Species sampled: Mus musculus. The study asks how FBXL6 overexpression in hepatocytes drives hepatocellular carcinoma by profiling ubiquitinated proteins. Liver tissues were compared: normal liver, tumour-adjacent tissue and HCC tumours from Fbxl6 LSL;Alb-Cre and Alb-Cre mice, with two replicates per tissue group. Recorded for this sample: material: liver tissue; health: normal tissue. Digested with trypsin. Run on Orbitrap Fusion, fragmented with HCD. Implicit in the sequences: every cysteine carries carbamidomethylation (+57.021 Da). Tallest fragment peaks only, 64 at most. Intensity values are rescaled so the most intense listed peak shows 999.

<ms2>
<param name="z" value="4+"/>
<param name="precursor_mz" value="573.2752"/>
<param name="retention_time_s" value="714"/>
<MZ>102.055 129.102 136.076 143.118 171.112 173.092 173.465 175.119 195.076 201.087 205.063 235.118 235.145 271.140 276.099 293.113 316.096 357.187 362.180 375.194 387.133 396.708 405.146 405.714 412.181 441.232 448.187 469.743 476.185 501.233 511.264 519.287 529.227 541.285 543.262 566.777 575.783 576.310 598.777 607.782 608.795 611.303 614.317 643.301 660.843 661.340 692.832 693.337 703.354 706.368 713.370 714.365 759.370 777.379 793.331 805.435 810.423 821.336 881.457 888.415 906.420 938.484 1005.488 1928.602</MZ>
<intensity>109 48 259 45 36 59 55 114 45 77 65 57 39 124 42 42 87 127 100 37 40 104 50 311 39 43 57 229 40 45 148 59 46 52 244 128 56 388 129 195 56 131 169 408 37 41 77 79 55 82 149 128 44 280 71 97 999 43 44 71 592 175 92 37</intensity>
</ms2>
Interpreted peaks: 175.119: y1+; 519.287: y5+; 576.310: y6+; 713.370: y7+; 357.187: y7++; 810.423: y8+; 405.714: y8++; 881.457: y9+; 441.232: y9++; 938.484: y10+; 469.743: y10++; 543.262: y11++; 607.782: y12++; 643.301: y13++; 692.832: y14++; 614.317: b4+; 777.379: b5+; 906.420: b6+; 1005.488: b7+; 396.708: y8-H2O++; 511.264: y11-CH4SO++; 575.783: y12-CH4SO++; 598.777: y12-H2O++; 611.303: y13-CH4SO++; 759.370: b5-H2O+; 888.415: b6-H2O+; 143.118: int VA-CO; 171.112: int VA; 173.092: int AE-CO; 201.087: int AE; 205.063: int M(ox)G; 235.118: int PH; 276.099: int M(ox)GA; 293.113: int EY; 405.146: int AEM(ox)G; 501.233: int K(gg)EE; 102.055: E immonium; 136.076: Y immonium; 693.337: y14++ 13C
Likeliest peptide: IK(gg)EEYEVAEM(ox)GAPHGSASVR - near certain
PTMs: a diglycine remnant of ubiquitin on K2 and oxidation on M10
Chemical formula: C96H152N28O35S
Mass error: +0.9 ppm
Intensity explained: 80%
Protein's organism: Mus musculus
Stretches of unproven order: I1-E4, S16-V19